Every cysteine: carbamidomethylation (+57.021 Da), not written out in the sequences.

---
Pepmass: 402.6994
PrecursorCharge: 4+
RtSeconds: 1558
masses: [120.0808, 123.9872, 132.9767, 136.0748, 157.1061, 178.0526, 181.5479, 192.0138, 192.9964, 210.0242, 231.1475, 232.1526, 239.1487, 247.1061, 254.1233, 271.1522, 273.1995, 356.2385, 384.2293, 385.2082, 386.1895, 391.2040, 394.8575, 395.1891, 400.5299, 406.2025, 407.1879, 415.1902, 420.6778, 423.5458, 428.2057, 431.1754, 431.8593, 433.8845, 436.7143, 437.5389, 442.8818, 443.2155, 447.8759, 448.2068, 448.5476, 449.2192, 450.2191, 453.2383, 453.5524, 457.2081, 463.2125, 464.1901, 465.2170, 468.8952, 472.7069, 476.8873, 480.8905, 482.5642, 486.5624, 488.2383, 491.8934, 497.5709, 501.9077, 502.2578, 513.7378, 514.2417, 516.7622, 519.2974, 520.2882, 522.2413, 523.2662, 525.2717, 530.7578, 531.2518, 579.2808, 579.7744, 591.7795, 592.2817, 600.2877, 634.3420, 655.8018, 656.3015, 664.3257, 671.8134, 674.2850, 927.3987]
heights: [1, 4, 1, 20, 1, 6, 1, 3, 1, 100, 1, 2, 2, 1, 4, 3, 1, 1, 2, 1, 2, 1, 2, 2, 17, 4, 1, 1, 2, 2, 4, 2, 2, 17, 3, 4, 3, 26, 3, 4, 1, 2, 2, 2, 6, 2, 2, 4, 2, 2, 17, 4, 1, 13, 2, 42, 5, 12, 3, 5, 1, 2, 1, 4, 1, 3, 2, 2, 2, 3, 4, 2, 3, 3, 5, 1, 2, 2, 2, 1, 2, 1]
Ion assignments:
525.2717,y8++
271.1522,b2+
431.1754,b3+
415.1902,b6++
472.7069,b7++
522.2413,b8++
600.2877,b9++
400.5299,b9+++
664.3257,b10++
443.2155,b10+++
497.5709,b11+++
516.7622,y8-NH3++
254.1233,b2-NH3+
927.3987,b7-NH3+
464.1901,b7-NH3++
513.7378,b8-NH3++
591.7795,b9-NH3++
655.8018,b10-NH3++
136.0748,immonium Y
592.2817,b9-NH3++ isotope
656.3015,b10-NH3++ isotope
Potential peptides: {"NRCQNRDVRQYV": 0.99}
Formula: C64H106N26O21S | Monoisotopic mass: 1606.7747 Da | Matched intensity: 30% | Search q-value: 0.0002 | Protein: Lysozyme C (LYZ, P61626) | Residues: 132-143 | Organism: Homo sapiens

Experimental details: Organism of origin: Homo sapiens. Recorded for this sample: material: tear fluid; extract: endogenous peptides (10 kDa filtrate). A protease was not used on the sample before the peptides were measured. Recorded with HCD fragmentation (instrument: Orbitrap Eclipse).